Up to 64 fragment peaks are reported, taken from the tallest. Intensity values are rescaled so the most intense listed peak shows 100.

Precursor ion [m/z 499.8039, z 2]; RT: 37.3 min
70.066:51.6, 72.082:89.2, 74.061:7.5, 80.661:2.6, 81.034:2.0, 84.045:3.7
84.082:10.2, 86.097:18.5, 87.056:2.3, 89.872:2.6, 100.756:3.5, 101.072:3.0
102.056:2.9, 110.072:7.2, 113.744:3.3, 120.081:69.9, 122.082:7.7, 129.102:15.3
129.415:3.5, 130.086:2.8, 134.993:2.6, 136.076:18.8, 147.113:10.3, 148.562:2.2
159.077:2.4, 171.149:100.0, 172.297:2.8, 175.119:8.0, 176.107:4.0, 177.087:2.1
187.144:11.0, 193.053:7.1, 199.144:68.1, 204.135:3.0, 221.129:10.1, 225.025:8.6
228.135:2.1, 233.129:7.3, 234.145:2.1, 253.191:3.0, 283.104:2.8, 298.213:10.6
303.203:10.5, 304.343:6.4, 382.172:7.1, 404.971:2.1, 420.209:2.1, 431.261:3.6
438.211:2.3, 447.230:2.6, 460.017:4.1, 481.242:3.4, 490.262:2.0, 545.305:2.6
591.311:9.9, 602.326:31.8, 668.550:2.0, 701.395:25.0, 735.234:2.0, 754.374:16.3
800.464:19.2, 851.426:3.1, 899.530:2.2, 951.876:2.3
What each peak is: 147.113 is y(1) +K; 204.135 is y(2) +G; 303.203 is y(3) +V; 431.261 is y(5) +GA; 545.305 is y(6) +N; 602.326 is y(7) +G; 701.395 is y(8) +V; 800.464 is y(9) +V; 899.530 is y(10) +V; 199.144 is b(2) +VV; 298.213 is b(3) +V; 129.102 is y(1)-H2O; 130.086 is y(1)-NH3; 171.149 is a(2); 228.135 is int. GAV; 72.082 is V immonium; 84.082 is K-NH3 immonium; 87.056 is N immonium
Leading candidate: VVVVGNGAVGK (0.99)
Formula: C44H79N13O13 | Explained intensity: 54% | Precursor neutral mass: 997.593 Da | Stretches of unproven order: G7-A8

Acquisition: Enzymatic digestion was performed using trypsin. MS/MS acquired on Q Exactive.